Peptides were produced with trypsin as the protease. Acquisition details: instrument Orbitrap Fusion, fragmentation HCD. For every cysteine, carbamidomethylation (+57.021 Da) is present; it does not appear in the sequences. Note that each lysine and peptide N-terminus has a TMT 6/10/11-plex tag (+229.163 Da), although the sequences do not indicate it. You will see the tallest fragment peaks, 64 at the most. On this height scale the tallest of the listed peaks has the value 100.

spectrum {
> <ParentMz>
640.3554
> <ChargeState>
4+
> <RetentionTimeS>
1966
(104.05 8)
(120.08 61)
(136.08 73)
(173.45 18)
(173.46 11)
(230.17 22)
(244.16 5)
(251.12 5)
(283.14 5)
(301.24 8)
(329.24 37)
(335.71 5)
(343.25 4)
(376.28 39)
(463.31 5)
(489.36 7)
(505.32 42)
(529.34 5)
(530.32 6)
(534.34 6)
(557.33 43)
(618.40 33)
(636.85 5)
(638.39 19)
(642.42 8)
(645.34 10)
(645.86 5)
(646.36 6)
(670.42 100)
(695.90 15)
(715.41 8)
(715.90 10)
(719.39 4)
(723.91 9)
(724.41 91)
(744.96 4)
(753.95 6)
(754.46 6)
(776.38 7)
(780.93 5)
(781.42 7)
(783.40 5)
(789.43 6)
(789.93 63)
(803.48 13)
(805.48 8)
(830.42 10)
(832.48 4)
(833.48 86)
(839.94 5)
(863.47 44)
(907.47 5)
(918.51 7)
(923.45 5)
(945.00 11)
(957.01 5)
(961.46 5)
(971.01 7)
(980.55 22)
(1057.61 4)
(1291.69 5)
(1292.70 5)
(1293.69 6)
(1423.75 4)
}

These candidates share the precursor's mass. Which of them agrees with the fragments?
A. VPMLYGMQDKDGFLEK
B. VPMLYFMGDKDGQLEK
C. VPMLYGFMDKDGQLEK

B
Matched fragment ions of the b and y series: 10 for A, 17 for B and 14 for C.

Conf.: almost certain, 99%
Fragment annotation: 104.05 Imm-M | 120.08 Imm-F | 136.08 Imm-Y | 230.17 intact tag | 244.16 y2-18(2+) | 301.24 a1 | 329.24 b1 | 376.28 y1 | 505.32 y2 | 529.34 a3 | 530.32 GDK internal | 557.33 b3 | 618.40 y3 | 638.39 y7(2+) | 642.42 a4 | 645.34 GDKD internal | 670.42 b4 | 695.90 y8(2+) | 715.41 y9-18(2+) | 715.90 y9-17(2+) | 724.41 y9(2+) | 780.93 y10-18(2+) | 781.42 y10-17(2+) | 789.93 y10(2+) | 803.48 y5 | 805.48 a5 | 833.48 b5 | 863.47 y11(2+) | 918.51 y6 | 945.00 y12(2+) | 971.01 b13(2+) | 980.55 b6